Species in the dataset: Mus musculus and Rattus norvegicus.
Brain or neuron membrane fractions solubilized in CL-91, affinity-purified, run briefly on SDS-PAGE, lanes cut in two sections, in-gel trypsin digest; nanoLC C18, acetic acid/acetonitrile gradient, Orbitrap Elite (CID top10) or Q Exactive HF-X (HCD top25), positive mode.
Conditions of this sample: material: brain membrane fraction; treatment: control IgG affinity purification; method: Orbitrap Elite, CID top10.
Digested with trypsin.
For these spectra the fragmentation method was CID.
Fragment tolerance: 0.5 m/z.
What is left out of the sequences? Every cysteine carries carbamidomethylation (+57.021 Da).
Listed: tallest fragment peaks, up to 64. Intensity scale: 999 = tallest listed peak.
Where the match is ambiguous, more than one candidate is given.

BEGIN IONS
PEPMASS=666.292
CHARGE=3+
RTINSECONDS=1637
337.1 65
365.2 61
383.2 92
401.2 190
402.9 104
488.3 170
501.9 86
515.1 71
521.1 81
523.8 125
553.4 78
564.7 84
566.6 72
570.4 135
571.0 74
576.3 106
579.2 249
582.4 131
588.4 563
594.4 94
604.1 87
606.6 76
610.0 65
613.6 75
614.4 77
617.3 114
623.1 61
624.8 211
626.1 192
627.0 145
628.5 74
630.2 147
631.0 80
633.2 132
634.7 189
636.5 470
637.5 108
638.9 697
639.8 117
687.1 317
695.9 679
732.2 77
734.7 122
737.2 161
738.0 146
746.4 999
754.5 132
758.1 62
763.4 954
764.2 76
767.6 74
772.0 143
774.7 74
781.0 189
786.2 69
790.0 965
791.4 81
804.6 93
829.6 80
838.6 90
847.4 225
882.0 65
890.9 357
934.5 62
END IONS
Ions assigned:
638.9: y11++
695.9: y12++ +N
746.4: y13++ +T
790.0: y14++ +S
847.4: y15++ +D
890.9: y16++ +S
934.5: y17++ +S
523.8: y9++ or b10-H2O++
579.2: a6 or y10-H2O++
588.4: y10++ or b11-H2O++
Best hit: ESSDSTNTT[Formyl]IEDEDAKAR
ID confidence: 0.45
Not ruled out: ESSDST[Formyl]NTTIEDEDAKAR (prob. 0.20); ESSDSTNT[Formyl]TIEDEDAKAR (prob. 0.20)